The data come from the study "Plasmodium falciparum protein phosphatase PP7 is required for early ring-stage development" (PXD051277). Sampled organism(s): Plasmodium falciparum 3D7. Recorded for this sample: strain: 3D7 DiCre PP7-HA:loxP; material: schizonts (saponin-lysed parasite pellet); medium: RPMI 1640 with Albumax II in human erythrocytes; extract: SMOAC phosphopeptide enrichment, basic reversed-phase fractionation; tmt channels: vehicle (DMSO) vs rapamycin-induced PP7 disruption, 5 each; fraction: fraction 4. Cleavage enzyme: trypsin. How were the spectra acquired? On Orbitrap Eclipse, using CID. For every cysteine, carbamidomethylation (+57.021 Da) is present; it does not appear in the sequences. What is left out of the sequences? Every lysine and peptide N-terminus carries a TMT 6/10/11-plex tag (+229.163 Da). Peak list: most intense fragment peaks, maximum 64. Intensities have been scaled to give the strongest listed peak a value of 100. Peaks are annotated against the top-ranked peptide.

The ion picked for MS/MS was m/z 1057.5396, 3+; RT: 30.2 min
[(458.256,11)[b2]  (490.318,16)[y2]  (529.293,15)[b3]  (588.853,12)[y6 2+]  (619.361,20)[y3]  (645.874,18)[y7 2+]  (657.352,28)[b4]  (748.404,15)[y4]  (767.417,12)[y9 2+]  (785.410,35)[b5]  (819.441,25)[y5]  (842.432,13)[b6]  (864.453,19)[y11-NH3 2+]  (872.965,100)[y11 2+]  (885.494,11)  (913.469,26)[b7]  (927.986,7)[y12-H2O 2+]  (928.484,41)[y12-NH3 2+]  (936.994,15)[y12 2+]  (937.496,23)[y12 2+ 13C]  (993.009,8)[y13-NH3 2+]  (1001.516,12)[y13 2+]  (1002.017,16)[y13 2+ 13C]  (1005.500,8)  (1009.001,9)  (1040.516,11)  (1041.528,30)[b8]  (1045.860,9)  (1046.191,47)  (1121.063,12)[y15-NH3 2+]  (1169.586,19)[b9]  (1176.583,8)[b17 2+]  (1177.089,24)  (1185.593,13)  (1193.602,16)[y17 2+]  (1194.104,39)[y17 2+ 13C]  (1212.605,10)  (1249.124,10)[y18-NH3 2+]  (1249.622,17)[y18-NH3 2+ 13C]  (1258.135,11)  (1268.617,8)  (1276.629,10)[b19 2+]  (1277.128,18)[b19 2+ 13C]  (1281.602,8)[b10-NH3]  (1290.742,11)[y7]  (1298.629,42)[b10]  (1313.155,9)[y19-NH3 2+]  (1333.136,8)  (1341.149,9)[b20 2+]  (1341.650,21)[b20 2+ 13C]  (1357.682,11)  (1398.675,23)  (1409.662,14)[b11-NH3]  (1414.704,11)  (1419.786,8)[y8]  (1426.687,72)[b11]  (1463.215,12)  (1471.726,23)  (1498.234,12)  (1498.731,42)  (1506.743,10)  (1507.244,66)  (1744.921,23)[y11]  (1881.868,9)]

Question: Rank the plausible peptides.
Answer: NNAQQGAQQEQPNNENKAEENK (confidence 0.99)

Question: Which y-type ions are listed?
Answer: y2, y3, y4, y5, y6, y7, y8, y9, y11, y12, y13 and y17.

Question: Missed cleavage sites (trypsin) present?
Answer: 1 found, after K17.

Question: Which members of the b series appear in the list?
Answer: b2, b3, b4, b5, b6, b7, b8, b9, b10, b11, b17, b19 and b20.

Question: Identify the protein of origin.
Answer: Heat shock protein 70 (PF3D7_1134000, Q8II24), residues 639 to 660.